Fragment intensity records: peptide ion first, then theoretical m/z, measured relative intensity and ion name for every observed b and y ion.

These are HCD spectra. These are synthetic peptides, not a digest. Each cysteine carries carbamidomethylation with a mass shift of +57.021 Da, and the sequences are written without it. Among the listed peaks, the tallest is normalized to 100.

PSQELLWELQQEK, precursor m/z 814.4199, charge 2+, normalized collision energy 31
147.113 (18.1) y1
185.092 (16.2) b2
276.155 (10.9) y2
313.151 (29.5) b3
404.214 (19.0) y3
442.193 (59.1) b4
532.273 (19.8) y4
555.277 (53.3) b5
645.357 (38.0) y5
668.361 (32.3) b6
722.378 (7.5) y11++
774.399 (51.2) y6
854.441 (5.3) b7
960.479 (100.0) y7
983.483 (10.9) b8
1073.563 (61.3) y8
1096.567 (4.3) b9
1186.647 (30.2) y9
1315.689 (22.2) y10
1443.748 (9.2) y11
1530.780 (15.6) y12

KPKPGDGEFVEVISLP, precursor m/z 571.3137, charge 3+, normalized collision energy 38
116.071 (100.0) y1
226.155 (15.0) b2
229.155 (10.0) y2
354.250 (3.1) b3
405.211 (5.2) b8++
478.745 (15.0) b9++
528.280 (19.1) b10++
592.801 (42.1) b11++
623.351 (2.7) b6
642.335 (14.2) b12++
809.415 (6.4) b8
956.484 (10.7) b9
1055.552 (6.7) b10
1184.595 (14.8) b11
1283.663 (3.7) b12

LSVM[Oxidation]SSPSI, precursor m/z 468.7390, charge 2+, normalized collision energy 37
132.102 (100.0) y1
201.123 (39.7) b2
219.134 (37.4) y2
300.192 (13.3) b3
316.187 (39.6) y3
447.227 (17.3) b4